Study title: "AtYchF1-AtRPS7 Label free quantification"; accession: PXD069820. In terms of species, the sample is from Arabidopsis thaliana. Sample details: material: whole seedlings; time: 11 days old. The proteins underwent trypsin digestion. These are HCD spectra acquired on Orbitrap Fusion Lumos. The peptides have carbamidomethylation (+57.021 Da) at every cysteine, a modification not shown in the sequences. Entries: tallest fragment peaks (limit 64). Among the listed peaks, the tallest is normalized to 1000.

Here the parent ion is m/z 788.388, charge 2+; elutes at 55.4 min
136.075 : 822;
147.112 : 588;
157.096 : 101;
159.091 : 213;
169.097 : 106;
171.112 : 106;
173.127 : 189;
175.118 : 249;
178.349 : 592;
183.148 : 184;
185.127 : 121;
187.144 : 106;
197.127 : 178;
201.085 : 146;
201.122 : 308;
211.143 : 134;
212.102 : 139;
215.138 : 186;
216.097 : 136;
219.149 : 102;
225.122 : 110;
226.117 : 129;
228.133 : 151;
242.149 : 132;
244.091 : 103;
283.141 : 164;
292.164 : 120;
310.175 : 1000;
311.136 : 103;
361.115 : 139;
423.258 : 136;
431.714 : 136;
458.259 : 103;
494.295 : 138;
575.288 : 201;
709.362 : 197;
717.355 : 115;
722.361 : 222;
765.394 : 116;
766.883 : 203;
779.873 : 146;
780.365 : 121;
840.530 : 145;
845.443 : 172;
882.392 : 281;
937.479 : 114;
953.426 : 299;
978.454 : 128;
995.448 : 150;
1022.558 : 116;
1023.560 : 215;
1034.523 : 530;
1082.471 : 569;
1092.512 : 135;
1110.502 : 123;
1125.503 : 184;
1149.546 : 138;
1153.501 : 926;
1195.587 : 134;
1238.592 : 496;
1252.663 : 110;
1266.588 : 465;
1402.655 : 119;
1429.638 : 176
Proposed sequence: unidentified